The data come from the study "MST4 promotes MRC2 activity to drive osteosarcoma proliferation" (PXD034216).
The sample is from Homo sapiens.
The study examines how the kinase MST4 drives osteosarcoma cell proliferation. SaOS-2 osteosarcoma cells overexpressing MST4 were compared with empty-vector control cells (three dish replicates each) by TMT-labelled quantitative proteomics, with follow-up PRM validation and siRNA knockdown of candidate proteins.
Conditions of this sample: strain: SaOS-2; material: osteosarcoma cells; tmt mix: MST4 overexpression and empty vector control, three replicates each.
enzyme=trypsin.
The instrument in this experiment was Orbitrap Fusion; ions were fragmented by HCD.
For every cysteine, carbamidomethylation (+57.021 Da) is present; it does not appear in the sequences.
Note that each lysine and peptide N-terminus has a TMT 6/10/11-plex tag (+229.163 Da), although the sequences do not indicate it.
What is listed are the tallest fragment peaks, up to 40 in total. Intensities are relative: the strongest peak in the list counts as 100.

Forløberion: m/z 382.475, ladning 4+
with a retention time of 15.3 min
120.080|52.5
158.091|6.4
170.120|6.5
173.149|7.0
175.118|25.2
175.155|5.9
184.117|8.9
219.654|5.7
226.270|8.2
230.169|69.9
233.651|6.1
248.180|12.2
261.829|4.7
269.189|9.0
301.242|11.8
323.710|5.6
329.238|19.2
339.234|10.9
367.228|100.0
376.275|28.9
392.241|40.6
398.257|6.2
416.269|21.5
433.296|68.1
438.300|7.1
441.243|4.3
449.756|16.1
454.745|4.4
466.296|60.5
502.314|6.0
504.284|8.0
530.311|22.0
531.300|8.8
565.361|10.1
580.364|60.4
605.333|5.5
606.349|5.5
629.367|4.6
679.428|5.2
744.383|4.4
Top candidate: VSNVDHNKR (prob. 99%)
Modifications: only the fixed ones
Matched intensity: 33%
Cleavages seen: 7 of 8
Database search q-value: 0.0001
From protein: Large ribosomal subunit protein uL2m (MRPL2, Q5T653)
Location: 247-255
Taxon: Homo sapiens
Measured neutral mass: 1525.871 Da
Residues whose order the peaks leave open: N7-K8
Assignments: {"y1-NH3": 158.091, "y1": 175.118, "tag ion": 230.169, "y4^3": 261.829, "a1": 301.242, "y3^2": 323.710, "b1": 329.238, "y4^2": 392.241, "b2-H2O": 398.257, "b2": 416.269, "y5^2": 449.756, "a3": 502.314, "b3": 530.311}